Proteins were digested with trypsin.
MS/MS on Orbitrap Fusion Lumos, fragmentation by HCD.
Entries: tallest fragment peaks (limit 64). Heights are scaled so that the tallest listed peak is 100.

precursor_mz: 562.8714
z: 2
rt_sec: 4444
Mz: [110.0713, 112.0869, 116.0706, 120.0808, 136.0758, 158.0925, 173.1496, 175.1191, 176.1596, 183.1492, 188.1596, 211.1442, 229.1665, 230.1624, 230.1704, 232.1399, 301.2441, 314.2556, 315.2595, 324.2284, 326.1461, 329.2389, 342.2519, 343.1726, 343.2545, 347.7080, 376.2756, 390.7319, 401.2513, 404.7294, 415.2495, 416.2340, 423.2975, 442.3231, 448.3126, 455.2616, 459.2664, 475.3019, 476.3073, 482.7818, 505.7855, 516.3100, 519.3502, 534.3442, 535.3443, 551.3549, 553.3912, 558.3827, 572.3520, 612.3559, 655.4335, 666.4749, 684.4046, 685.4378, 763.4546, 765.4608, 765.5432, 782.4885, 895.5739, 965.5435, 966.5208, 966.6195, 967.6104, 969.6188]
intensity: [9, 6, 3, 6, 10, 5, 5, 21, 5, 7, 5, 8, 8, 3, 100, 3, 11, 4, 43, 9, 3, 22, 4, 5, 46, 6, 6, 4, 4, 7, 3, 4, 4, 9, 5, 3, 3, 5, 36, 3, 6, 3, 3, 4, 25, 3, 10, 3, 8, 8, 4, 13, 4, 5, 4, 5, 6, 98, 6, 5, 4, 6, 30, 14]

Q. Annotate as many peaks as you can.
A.
ion	m/z
y1 +R	175.1191
y2 +G	232.1399
y4 +VQ	459.2664
y5 +L	572.3520
y6 +I	685.4378
y7 +P	782.4885
b1 +(tmt)-I	343.2545
b3 +PI	553.3912
b4 +L	666.4749
b5 +V	765.5432
y1-NH3	158.0925
y3-NH3	343.1726
y7-NH3	765.4608
a1	315.2595
internal PIL	324.2284
internal PILV	423.2975
internal PILVQ	551.3549
R-NH3 immonium	112.0869
intact tag	230.1704

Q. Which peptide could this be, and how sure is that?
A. (tmt)-IPILVQGR
Assignment confidence: confident

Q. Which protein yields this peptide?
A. Circadian input-output histidine kinase CikA (cikA, Q9KHI5), residues 301 to 308.

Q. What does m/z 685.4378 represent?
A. The signal at m/z 685.4378 is annotated y6: the last 6 residues (ILVQGR), charge 1+.

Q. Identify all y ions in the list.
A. y1, y2, y4, y5, y6 and y7.

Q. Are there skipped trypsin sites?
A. Zero missed sites.